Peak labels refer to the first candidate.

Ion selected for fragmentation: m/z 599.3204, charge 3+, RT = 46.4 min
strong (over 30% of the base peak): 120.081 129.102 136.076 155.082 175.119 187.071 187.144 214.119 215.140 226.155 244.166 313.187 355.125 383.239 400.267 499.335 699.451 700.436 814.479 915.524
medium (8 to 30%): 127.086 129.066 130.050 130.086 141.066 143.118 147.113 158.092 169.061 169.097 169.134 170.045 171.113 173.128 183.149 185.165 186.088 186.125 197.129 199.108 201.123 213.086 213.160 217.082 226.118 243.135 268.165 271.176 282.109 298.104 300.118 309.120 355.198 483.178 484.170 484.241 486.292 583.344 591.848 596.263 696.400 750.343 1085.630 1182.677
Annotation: 175.119: y1 | 400.267: y3 | 499.335: y4 | 699.451: y6 | 814.479: y7 | 915.524: y8 | 1085.630: y10 | 1182.677: y11 | 591.848: y11++ | 186.088: b2 | 383.239: y3-NH3 | 169.061: b2-NH3 | 298.104: b3-NH3 | 355.125: b4-NH3 | 484.170: b5-NH3 | 596.263: b6-H2O | 750.343: b8-H2O | 158.092: a2 | 268.165: LPG internal | 484.241: PGLTD internal
Top candidate: QGEGELPGLTDTVVPKR
Estimated probability: 99%
Could also be: -
Modifications: none
Intensity explained: 37%
Cleavages seen: 9 of 16
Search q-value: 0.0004
Neutral mass: 1794.939 Da

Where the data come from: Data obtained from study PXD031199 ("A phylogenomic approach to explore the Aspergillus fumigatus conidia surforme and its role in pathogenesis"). The sample: material: conidial surface peptides (trypsin shaving); medium: potato dextrose agar. Cleaved with trypsin. Tandem mass spectra were obtained on Q Exactive HF.